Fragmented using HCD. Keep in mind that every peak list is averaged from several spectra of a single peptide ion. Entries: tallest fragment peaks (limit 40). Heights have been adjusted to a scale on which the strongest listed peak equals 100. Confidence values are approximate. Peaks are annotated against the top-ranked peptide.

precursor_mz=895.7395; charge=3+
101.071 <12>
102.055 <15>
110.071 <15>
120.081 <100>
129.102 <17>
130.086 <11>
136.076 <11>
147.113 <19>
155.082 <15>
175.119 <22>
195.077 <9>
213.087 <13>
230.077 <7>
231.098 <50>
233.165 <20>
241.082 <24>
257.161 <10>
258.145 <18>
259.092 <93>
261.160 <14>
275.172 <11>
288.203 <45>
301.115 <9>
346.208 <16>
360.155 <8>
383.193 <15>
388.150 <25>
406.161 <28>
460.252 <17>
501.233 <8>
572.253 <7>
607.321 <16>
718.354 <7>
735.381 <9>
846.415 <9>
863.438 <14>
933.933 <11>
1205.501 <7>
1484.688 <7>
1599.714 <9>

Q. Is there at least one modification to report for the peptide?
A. Yes. Reportable: a sodium ion in place of a proton on D14.

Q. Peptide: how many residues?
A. A total of 24 residues.

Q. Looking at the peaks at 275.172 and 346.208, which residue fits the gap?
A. A gap of 71.036 fits alanine (A), residue mass 71.037.

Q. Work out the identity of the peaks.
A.
immonium Q	101.071
a1	102.055
immonium F	120.081
y1-H2O	129.102
y1-NH3	130.086
y1	147.113
PG internal	155.082
DN internal	230.077
a2	231.098
FL-CO internal	233.165
b2-H2O	241.082
y2-H2O	257.161
y2-NH3	258.145
b2	259.092
FL internal	261.160
y2	275.172
ADN internal	301.115
y3	346.208
PGID internal	383.193
b3-H2O	388.150
b3	406.161
y4	460.252
b4-H2O	501.233
y5	607.321
y6-NH3	718.354
y6	735.381
y7-NH3	846.415
y7	863.438
y17(2+)	933.933
y13	1484.688
y14	1599.714

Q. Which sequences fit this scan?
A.
- EEFLADNPGIDAEDANVQQFNAQK + a sodium ion in place of a proton (+21.982 Da) (site open) (very strong)

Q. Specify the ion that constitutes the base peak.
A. m/z 120.081: immonium F, the immonium ion of phenylalanine.